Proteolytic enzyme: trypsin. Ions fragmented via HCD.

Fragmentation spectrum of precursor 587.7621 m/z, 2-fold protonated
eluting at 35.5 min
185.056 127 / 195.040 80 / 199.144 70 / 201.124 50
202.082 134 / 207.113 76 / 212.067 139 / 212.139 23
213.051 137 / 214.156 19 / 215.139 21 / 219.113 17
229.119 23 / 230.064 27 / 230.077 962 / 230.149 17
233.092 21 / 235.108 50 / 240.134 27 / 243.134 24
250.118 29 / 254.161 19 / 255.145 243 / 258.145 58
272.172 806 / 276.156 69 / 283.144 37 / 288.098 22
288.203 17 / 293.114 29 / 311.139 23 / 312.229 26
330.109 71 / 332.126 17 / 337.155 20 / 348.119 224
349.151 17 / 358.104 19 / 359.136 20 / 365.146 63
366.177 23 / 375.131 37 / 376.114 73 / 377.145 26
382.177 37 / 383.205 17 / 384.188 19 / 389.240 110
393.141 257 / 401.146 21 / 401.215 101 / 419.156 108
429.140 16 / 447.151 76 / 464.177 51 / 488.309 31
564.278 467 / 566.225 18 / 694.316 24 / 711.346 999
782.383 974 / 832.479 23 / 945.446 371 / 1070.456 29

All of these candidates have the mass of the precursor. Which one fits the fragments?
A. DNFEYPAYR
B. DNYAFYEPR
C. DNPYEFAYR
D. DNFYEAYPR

Chosen: B (DNYAFYEPR). b and y ions matched in the spectrum: 3 for A, 9 for B, 2 for C and 4 for D.

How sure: high
Marked peaks:
272.17  y2
401.22  y3
564.28  y4
711.35  y5
782.38  y6
945.45  y7
230.08  b2
393.14  b3
464.18  b4
254.16  y2-H2O
255.15  y2-NH3
383.21  y3-H2O
384.19  y3-NH3
694.32  y5-NH3
212.07  b2-H2O
213.05  b2-NH3
375.13  b3-H2O
376.11  b3-NH3
447.15  b4-NH3
202.08  a2
365.15  a3
207.11  int(YA-CO)
219.11  int(AF)
235.11  int(YA)
283.14  int(FY-CO)
293.11  int(YE)
311.14  int(FY)
349.15  int(NYA)
382.18  int(YAF)